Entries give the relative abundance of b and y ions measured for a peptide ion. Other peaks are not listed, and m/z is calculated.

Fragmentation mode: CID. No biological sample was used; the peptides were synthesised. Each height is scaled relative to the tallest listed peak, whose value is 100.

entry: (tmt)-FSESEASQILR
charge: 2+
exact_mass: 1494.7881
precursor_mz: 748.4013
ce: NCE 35
masses: [288.203,377.239,401.287,464.271,529.346,560.286,593.313,616.378,680.345,687.415,809.388,816.457,880.425,903.489,967.457,1032.532,1095.516,1119.564,1208.600,1321.684]
heights: [6,32,6,20,7,1,61,15,25,85,87,15,43,78,21,27,54,100,44,42]
ann: ["y2","b1","y3","b2","y4","y10(2+)","b3","y5","b4","y6","b5","y7","b6","y8","b7","y9","b8","y10","b9","b10"]

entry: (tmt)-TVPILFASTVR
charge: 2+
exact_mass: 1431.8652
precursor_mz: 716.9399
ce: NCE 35
masses: [331.218,430.286,462.267,533.304,640.423,680.373,753.507,793.457,900.576,906.541,971.613,1003.594,1058.645,1102.662,1159.692,1258.761]
heights: [28,34,2,3,11,7,21,6,6,3,7,100,5,17,2,2]
ann: ["b1","b2","y4","y5","b4","y6","b5","y7","b6","y8","b7","y9","b8","y10","b9","b10"]

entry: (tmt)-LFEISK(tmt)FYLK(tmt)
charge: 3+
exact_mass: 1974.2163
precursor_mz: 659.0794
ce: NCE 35
masses: [343.254,376.276,489.360,490.323,578.878,588.873,619.365,622.394,652.423,662.407,678.936,732.449,743.458,799.492,800.481,816.992,819.481,1176.739,1243.781]
heights: [20,26,22,15,22,29,33,32,10,13,28,12,49,26,38,100,8,2,2]
ann: ["b1","y1","y2","b2","y5(2+)","b6(2+)","b3","y6(2+)","y3","b7(2+)","y7(2+)","b4","y8(2+)","y4","b9(2+)","y9(2+)","b5","b6","y6"]

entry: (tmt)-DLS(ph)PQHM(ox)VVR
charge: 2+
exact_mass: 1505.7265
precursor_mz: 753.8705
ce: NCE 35
masses: [345.197,458.281,520.291,625.280,657.350,722.332,850.391,882.461,987.450,1162.544,1332.622]
heights: [6,2,3,3,3,100,2,26,2,4,3]
ann: ["b1","b2","y4","b3","y5","b4","b5","y7","b6","y9","b9"]

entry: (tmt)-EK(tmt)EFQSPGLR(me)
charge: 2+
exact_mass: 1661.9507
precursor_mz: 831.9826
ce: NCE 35
masses: [302.219,336.195,359.240,456.293,474.251,543.325,560.824,604.340,652.880,671.383,681.377,716.471,737.919,818.452,845.513,947.495,992.582,1120.640,1207.672,1304.725,1361.747,1474.831]
heights: [3,14,21,17,8,13,15,29,100,13,47,38,77,72,44,20,17,22,38,18,9,17]
ann: ["y2","y6(2+)","y3","y4","y8(2+)","y5","b5(2+)","b6(2+)","y9(2+)","y6","b8(2+)","b2","b9(2+)","y7","b3","y8","b4","b5","b6","b7","b8","b9"]

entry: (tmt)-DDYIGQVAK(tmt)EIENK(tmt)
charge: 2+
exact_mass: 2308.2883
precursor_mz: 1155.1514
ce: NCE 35
masses: [345.197,376.276,460.224,490.319,619.361,623.287,645.395,694.929,724.911,732.445,736.371,758.959,787.469,789.432,793.393,844.011,845.974,861.488,910.496,921.452,925.543,967.517,983.057,1020.520,1091.557,1218.746,1289.783,1388.851,1448.815,1516.910,1573.931,1577.858,1687.015,1690.942,1819.984,1850.079,1934.027,1965.106]
heights: [11,17,76,34,22,39,7,7,8,36,35,4,33,57,18,23,8,35,20,58,100,14,96,42,43,36,70,33,30,10,55,33,11,17,25,33,11,11]
ann: ["b1","y1","b2","y2","y3","b3","y7(2+)","y8(2+)","b9(2+)","y4","b4","y9(2+)","y10(2+)","b10(2+)","b5","y11(2+)","b11(2+)","y5","b12(2+)","b6","y12(2+)","b13(2+)","y13(2+)","b7","b8","y6","y7","y8","b9","y9","y10","b10","y11","b11","b12","y12","b13","y13"]

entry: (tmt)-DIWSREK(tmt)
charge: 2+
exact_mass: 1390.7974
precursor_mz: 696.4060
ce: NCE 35
masses: [345.197,376.276,458.281,505.318,508.772,524.311,644.361,661.419,731.393,748.451,887.494,934.531,1016.536,1047.615]
heights: [8,7,3,5,1,100,4,2,2,3,3,5,6,7]
ann: ["b1","y1","b2","y2","b6(2+)","y6(2+)","b3","y3","b4","y4","b5","y5","b6","y6"]

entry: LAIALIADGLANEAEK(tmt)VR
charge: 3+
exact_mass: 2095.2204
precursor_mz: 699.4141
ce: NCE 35
masses: [274.187,298.213,316.226,369.250,380.748,416.266,480.787,482.334,537.809,573.327,595.418,629.869,631.445,658.380,666.455,715.894,751.412,760.488,781.482,807.954,831.525,838.503,864.496,900.015,912.027,951.587,956.557,961.562,992.075,1022.624,1336.747,1430.780]
heights: [1,5,4,16,7,6,3,23,21,28,19,10,3,43,18,59,100,2,11,87,1,4,36,35,6,7,11,36,2,8,2,6]
ann: ["y2","b3","y3(2+)","b4","y4(2+)","y5(2+)","y6(2+)","b5","y7(2+)","y8(2+)","b6","y9(2+)","y3","y10(2+)","b7","y11(2+)","y12(2+)","y4","b8","y13(2+)","y5","b9","y14(2+)","y15(2+)","b16(2+)","b10","y16(2+)","b17(2+)","y17(2+)","b11","b14","y11"]

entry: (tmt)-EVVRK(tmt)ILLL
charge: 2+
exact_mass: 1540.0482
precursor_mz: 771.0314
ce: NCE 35
masses: [359.213,458.281,492.860,535.858,542.394,557.350,591.929,592.400,648.942,705.484,713.451,828.612,984.713,1083.781,1182.850,1183.793,1296.877]
heights: [5,4,1,10,1,7,20,48,71,100,11,6,3,3,5,3,1]
ann: ["b1","b2","y6(2+)","b5(2+)","y7(2+)","b3","y8(2+)","b6(2+)","b7(2+)","b8(2+)","b4","y5","y6","y7","y8","b6","b7"]

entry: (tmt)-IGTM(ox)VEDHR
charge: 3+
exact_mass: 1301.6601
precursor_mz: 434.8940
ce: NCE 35
masses: [156.593,175.119,214.106,278.627,312.178,328.162,400.276,401.679,427.205,501.323,556.247,564.781,648.359,655.316,747.427,991.497]
heights: [14,18,9,23,64,32,9,32,41,32,100,14,59,64,14,5]
ann: ["y2(2+)","y1","y3(2+)","y4(2+)","y2","y5(2+)","b2","y6(2+)","y3","b3","y4","b8(2+)","b4","y5","b5","b7"]

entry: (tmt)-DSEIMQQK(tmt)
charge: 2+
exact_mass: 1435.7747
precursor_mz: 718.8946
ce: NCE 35
masses: [345.197,376.276,432.229,503.284,504.334,546.800,561.272,632.393,674.356,763.433,805.396,876.517,933.455,1005.560,1061.513,1092.592]
heights: [64,61,17,4,37,7,76,62,99,100,51,59,59,17,37,98]
ann: ["b1","y1","b2","y6(2+)","y2","y7(2+)","b3","y3","b4","y4","b5","y5","b6","y6","b7","y7"]

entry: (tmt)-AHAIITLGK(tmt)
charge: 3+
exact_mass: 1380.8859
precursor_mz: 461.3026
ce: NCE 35
masses: [255.155,273.694,311.697,368.239,376.276,380.760,418.763,433.297,475.305,503.816,509.303,546.381,622.387,647.429,735.471,760.513]
heights: [3,3,23,42,11,9,65,100,22,12,5,25,15,22,6,3]
ann: ["b3(2+)","y3(2+)","b4(2+)","b5(2+)","y1","y5(2+)","b6(2+)","y2","b7(2+)","b8(2+)","b3","y3","b4","y4","b5","y5"]